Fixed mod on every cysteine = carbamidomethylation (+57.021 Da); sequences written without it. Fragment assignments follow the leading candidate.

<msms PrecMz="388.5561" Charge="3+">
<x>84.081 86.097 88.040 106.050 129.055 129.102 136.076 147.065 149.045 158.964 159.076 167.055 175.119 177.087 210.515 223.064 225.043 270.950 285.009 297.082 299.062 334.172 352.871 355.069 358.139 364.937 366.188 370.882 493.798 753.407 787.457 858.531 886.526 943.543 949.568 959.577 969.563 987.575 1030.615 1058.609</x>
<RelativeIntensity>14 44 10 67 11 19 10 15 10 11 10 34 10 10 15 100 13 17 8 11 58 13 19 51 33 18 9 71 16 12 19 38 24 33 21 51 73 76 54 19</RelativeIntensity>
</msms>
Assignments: 987.575 = b8; 969.563 = b8-H2O; 106.050 = y1; 1030.615 = a9; 959.577 = a8; 86.097 = immonium L/I; 858.531 = a7; 886.526 = b7; 787.457 = b6; 1058.609 = b9; 177.087 = y2; 88.040 = y1-H2O; 136.076 = immonium Y; 159.076 = y2-H2O
Proposed peptide: YRRPITVTAS
Match confidence: 0.90
Modifications: none
Molecular formula: C51H86N16O15
Calculated mass: 1162.6459 Da
Error: +0.5 ppm
Explained intensity: 44%
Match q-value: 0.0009
Protein: Fe-S oxidoreductase (NCAV_1498, A0A2K5ASS7)
Protein positions: 507-516
Measured neutral mass: 1162.646 Da
Order not shown by the fragments: Y1-T6

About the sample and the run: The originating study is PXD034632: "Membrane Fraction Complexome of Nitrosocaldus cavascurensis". Organism: Candidatus Nitrosocaldus cavascurensis. Conditions of this sample: material: cell membrane fraction; medium: freshwater medium with 1 mM ammonium chloride and 1 mM pyruvate; setting: bioreactor batch culture at 68 °C, pH 7.0; extract: n-dodecyl-beta-D-maltoside solubilized membrane proteins, blue-native PAGE gel bands. Enzymatic digestion was performed using trypsin. The spectra were recorded on Q Exactive HF. Charge deconvolution was applied to those fragments whose charge was readable.